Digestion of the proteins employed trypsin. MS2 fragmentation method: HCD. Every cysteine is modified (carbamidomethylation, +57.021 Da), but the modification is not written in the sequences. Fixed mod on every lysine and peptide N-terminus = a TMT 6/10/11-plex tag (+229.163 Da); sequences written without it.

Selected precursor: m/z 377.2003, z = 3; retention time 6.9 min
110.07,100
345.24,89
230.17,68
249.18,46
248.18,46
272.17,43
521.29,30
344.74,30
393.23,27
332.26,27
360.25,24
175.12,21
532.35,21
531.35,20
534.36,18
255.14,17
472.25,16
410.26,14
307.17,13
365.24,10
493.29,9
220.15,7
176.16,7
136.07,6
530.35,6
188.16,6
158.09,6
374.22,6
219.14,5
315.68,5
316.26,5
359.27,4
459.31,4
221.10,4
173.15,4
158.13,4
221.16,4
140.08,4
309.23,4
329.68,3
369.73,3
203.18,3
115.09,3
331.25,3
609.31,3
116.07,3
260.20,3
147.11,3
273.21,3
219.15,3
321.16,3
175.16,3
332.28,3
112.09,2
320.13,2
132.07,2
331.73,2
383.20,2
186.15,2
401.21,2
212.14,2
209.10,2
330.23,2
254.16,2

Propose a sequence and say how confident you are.
YQHAEPR
Confidence in the match: very high, 99%
Could also be: -

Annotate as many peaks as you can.
immonium H (110.07), immonium R-NH3 (112.09), immonium Y (136.07), y1-NH3 (158.09), y1 (175.12), cleaved tag (230.17), y2-H2O (254.16), y2-NH3 (255.14), y2 (272.17), b3-NH3^2 (321.16), b3^2 (329.68), a1 (365.24), y3-H2O (383.20), b1 (393.23), y3 (401.21), y4 (472.25), a2 (493.29), b2 (521.29), y5 (609.31)

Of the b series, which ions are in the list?
b1, b2 and b3.

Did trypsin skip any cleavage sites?
Missed cleavages: none.